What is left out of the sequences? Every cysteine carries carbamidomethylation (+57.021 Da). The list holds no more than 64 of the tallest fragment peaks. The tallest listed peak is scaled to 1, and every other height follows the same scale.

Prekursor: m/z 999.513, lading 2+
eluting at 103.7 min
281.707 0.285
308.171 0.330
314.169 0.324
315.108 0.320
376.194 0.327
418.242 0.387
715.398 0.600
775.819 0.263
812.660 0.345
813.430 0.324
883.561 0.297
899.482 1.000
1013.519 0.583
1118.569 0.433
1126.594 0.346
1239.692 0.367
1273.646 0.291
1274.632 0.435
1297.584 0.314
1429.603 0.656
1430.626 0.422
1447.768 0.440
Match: GPCTLETLINPSPSVADVK [fairly confident]
PTMs: only the fixed ones
Calculated mass: 1997.0139 Da
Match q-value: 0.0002
Taxon: Homo sapiens
Order not shown by the fragments: G1-C3, T4-T7, P11-S12, P13-K19
Fragment assignments: b3 at 315.108 | y7 at 715.398 | y9 at 899.482 | y10 at 1013.519 | y11 at 1126.594 | y12 at 1239.692

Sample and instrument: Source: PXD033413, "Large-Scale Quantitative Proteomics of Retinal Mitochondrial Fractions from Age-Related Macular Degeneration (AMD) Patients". In terms of species, the sample is from Homo sapiens. Proteins were proteolysed with trypsin. Instrument used: Orbitrap Fusion Lumos.